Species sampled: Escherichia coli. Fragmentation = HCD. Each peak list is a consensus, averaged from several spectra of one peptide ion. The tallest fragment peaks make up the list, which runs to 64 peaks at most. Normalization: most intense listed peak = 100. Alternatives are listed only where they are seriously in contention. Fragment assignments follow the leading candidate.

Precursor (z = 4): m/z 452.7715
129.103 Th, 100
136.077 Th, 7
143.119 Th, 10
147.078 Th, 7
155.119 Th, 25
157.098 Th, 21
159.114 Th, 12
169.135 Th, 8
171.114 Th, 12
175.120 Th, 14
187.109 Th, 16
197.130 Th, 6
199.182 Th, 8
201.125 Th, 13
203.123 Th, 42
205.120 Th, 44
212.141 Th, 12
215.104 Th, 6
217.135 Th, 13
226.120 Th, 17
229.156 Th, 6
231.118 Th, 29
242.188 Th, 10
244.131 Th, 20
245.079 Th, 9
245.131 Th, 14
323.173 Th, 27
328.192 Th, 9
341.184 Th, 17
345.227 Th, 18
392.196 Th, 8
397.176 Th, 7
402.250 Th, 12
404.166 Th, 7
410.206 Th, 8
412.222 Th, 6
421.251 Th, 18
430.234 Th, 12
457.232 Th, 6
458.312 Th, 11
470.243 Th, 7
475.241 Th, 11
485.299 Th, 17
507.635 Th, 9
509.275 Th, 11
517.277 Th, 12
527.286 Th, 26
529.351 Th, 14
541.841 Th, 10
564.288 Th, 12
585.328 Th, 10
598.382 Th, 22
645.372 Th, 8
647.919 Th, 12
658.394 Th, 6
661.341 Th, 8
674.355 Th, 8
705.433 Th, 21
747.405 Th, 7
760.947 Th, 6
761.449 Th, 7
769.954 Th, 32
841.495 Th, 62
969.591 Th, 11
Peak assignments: a2 = 143.119; b2 = 171.114; y1 = 175.120; a3 = 242.188; int(DVL) = 328.192; y3 = 402.250; y7 2+ = 421.251; int(EDVL) = 457.232; y8 2+ = 485.299; y4 = 517.277; y9 2+ = 541.841; y10 2+ = 598.382; y5 = 645.372; y11 2+ = 647.919; y12 2+ = 705.433; y13-H2O 2+ = 760.947; y13-H2O 2+ isotope = 761.449; y13 2+ = 769.954; y7 = 841.495; y8 = 969.591
Ranking:
#1 LGVEDVLLKPVKDLNR - 99%
Share of listed intensity explained: 31% | Backbone bonds with an ion: 12 of 15 | Species: Escherichia coli | Stretches of unproven order: L1-G2, P10-V11, L14-N15